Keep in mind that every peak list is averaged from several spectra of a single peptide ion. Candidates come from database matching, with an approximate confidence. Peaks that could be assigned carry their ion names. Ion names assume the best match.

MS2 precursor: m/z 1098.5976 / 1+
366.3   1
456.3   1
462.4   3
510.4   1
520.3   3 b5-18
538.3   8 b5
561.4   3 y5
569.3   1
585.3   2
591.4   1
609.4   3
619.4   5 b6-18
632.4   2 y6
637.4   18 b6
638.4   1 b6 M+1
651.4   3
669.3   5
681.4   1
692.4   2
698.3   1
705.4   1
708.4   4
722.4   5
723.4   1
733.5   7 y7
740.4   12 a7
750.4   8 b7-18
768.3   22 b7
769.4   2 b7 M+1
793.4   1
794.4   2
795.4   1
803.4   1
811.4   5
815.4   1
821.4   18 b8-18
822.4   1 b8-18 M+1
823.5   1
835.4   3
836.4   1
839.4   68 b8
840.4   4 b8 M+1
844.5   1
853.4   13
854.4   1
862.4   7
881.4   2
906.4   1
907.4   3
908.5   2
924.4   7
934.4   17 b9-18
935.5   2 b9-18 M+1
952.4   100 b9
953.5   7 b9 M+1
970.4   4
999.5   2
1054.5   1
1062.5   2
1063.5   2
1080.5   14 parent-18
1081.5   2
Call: VHETAVMALK
Reliability: 99%
Mods: none; Calculated monoisotopic mass: 1097.5903 Da; Explained intensity: 76%; Bond coverage: 7 of 9; From protein: Vitellogenin-1 (VTG1, P87498); Protein positions: 514-523; Organism: Gallus gallus; Stretches of unproven order: V1-E3

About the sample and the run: The biological material was derived from Gallus gallus. Fragmented using CID. Fragment tolerance: 0.5 m/z.